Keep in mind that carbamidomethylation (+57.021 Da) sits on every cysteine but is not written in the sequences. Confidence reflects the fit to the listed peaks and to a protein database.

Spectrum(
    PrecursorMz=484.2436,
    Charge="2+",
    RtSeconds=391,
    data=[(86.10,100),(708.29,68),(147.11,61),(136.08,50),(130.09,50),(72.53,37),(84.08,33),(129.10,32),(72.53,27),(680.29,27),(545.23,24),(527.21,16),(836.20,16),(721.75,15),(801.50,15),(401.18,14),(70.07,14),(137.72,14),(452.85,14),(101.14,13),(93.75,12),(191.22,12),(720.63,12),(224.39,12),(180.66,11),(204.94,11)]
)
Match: REDGSYIK [0.98]
Modifications: none | Calculated mass: 966.4771 Da | Share of listed intensity explained: 63% | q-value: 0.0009 | Protein: Large ribosomal subunit protein uL14 (rplN, A0A0K2G9V3) | Position in protein: 71-78 | Species: Nitrospira moscoviensis | Order not fixed by the main ion series: R1-D3, G4-S5
Matched peaks: Imm-L/I (86.10), b6+ (708.29), y1+ (147.11), Imm-Y (136.08), y1-NH3+ (130.09), Imm-K-NH3 (84.08), y1-H2O+ (129.10), b5+ (545.23), b5-H2O+ (527.21), b3+ (401.18)

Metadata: The sample originates from Nitrospira moscoviensis. Conditions of this sample: run type: fraction series; strain: M-1; genome: NZ_CP011801.1; material: cells; medium: NOB mineral salts medium with nitrite; setting: membrane bioreactor, steady state; extract: soluble protein fraction, high pH reversed-phase fractionated; fraction: high pH fraction 8. Protein digestion was performed with trypsin. The experiment used Q Exactive as its mass spectrometer.